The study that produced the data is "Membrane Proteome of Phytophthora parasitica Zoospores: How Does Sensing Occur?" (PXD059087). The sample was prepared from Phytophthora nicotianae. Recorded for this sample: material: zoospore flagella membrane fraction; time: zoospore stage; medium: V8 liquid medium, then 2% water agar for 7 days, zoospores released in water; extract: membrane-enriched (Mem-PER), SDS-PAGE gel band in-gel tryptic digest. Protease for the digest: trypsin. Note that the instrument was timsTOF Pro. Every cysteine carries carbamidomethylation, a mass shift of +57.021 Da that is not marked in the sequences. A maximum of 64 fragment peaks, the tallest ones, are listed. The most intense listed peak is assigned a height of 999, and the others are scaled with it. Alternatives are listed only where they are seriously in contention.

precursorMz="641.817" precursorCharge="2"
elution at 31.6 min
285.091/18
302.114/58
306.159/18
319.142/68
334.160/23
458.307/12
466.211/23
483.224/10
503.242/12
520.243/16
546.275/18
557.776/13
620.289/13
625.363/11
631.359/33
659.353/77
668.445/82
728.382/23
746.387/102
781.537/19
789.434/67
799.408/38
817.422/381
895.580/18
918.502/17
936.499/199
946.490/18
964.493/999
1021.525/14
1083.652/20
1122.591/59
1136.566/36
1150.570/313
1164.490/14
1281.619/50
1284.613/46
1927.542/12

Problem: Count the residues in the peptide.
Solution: Residue count: 10.

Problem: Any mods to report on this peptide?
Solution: No modification to report.

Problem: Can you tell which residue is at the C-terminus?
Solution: N = asparagine.

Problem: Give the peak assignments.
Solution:
319.142: y2
466.211: y3
546.275: b4
659.353: b5
746.387: b6
817.422: b7
964.493: b8
1150.570: b9
302.114: y2-NH3
728.382: b6-H2O
799.408: b7-H2O
946.490: b8-H2O
631.359: a5
789.434: a7
936.499: a8

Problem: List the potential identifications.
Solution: RPEYISAFWN
Certainty: secure, 99%
Alternatives: n/a

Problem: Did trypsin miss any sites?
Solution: No.

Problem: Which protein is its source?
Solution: Superoxide dismutase (L917_16953, W2KF70), residues 181 to 190 (not unique: other genes encoding it, 1).

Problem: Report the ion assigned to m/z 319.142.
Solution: Peak m/z 319.142 -> y2: the last 2 residues (WN), charge 1+.

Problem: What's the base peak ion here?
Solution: The ion b8 gives the peak at m/z 964.493; it corresponds to the first 8 residues (RPEYISAF), charge 1+.